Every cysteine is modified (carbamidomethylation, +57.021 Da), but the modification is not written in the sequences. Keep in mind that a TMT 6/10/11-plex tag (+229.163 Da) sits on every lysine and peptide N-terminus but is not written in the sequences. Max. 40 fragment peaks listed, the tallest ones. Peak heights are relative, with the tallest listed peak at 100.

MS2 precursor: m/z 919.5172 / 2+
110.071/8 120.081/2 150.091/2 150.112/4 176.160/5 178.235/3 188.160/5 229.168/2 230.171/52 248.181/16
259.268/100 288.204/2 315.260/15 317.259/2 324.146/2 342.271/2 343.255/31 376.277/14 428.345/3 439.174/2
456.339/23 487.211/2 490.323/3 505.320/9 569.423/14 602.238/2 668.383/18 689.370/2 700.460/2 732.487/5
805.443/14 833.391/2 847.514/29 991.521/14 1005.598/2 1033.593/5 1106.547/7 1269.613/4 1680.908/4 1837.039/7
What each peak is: y1 +K at 376.277, y2 +E at 505.320, y3 +Y at 668.383, y4 +H at 805.443, y5 +W at 991.521, y6 +D at 1106.547, y7 +Y at 1269.613, b1 +I at 343.255, b2 +I at 456.339, b3 +L at 569.423, b4 +Y at 732.487, b5 +D at 847.514, b6 +W at 1033.593, a1 at 315.260, a2 at 428.345, a6 at 1005.598, internal WH at 324.146, internal DWH at 439.174, internal WHY at 487.211, internal YDWH at 602.238, immonium H at 110.071, tag ion at 230.171
Best match: IILYDWHYEK [99%]
Mass error: +1.0 ppm; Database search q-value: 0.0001; From protein: Protein-glutamine gamma-glutamyltransferase (tgl, P40746); Taxon: Bacillus subtilis; Neutral mass: 1837.020 Da; Order not fixed by the main ion series: none

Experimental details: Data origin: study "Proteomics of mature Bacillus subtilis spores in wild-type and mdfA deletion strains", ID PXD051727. The sample material stems from Bacillus subtilis PY79. Recorded for this sample: strain: PY79; material: mature spores; extract: high pH reversed-phase peptide fraction; fraction: 6. Digestion was done with trypsin. The measurements were made on Orbitrap Fusion.